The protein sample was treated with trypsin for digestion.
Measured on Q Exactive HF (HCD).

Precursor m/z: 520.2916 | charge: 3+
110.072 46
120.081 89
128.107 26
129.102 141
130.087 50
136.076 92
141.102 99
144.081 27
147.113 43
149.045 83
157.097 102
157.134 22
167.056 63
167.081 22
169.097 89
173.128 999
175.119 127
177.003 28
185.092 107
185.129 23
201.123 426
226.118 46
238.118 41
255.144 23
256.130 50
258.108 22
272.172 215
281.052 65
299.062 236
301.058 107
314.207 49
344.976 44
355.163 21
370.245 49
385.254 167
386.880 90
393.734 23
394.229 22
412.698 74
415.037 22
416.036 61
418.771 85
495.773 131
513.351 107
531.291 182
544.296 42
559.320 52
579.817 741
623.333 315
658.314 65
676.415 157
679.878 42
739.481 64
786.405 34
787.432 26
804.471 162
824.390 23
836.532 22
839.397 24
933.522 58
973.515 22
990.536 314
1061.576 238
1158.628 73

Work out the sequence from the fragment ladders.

The precursor at m/z 520.2916 with charge 3+ has a neutral mass of 1557.853 Da.

The y ions, taken from the C-terminus, build up from water plus a proton (19.018):
y1 175.119: +156.101 = R
y2 272.172: +97.053 = P
y3 385.254: +113.082 = L/I
y4 513.351: +128.097 = K
y5 676.415: +163.064 = Y
y6 804.471: +128.056 = Q
y7 933.522: +129.051 = E
y8 990.536: +57.014 = G
y9 1061.576: +71.040 = A
y10 1158.628: +97.052 = P
Delta (MH+ - last y): 400.23 = an open gap

b ladder from the N-terminus, baseline proton = 1.007:
b2 201.123: +200.116 = a gap (could be L/I + S, or T + V, in either order)
b3 314.207: +113.084 = L/I

Across the two ladders, b 314.207 to the complement of y 1158.628: 87.03 = S

Result: [200.116]LSPAGEQYKLPR, incomplete where a mass is shown. L stands for leucine or isoleucine, which have the same mass.

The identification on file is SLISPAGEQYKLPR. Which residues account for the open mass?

200.116 = SL (calculated 200.116)
The peptide's calculated mass is 1557.851 Da.

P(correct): 0.99
Ions assigned: 136.08 Imm-Y | 141.10 int PA-28 | 157.10 int SP-28 | 167.08 int SP-18 | 169.10 int PA | 173.13 a2 | 175.12 y1 | 185.09 int SP | 201.12 b2 | 226.12 int PAG | 238.12 int SPA-18 | 255.14 y2-17 | 256.13 int SPA | 258.11 int EQ | 272.17 y2 | 314.21 b3 | 355.16 int PAGE | 385.25 y3 | 394.23 y6-17^2 | 495.77 y8^2 | 513.35 y4 | 531.29 y9^2 | 579.82 y10^2 | 623.33 y11^2 | 676.42 y5 | 679.88 y12^2 | 804.47 y6 | 933.52 y7 | 973.52 y8-17 | 990.54 y8 | 1061.58 y9 | 1158.63 y10